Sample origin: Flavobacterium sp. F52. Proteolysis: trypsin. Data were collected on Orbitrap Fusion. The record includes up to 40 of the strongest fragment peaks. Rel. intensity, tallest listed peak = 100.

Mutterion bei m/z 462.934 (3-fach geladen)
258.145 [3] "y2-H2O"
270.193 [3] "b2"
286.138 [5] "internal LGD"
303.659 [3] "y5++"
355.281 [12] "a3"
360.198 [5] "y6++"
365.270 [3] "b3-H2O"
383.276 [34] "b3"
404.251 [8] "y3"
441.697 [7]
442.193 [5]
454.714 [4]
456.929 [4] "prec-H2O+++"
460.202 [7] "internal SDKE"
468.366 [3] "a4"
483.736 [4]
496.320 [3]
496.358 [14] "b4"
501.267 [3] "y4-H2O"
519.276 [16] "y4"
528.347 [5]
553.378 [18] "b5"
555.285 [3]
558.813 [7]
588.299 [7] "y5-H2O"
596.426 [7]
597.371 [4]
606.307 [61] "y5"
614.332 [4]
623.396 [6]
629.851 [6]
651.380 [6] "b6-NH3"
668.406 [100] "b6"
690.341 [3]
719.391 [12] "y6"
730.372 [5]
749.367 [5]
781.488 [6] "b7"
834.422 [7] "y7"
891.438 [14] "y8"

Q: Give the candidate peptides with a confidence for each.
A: RIILGDLSDKEK
How sure: confident, 99%

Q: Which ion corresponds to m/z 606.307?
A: The peak at m/z 606.307 is the ion y5, which here means the last 5 residues (SDKEK), charge 1+.

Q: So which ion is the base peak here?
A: Ion: b6. m/z: 668.406. Corresponds to the first 6 residues (RIILGD), charge 1+.

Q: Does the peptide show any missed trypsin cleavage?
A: 2 left uncut: after R1 and K10.

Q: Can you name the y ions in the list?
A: y3, y4, y5, y6, y7 and y8.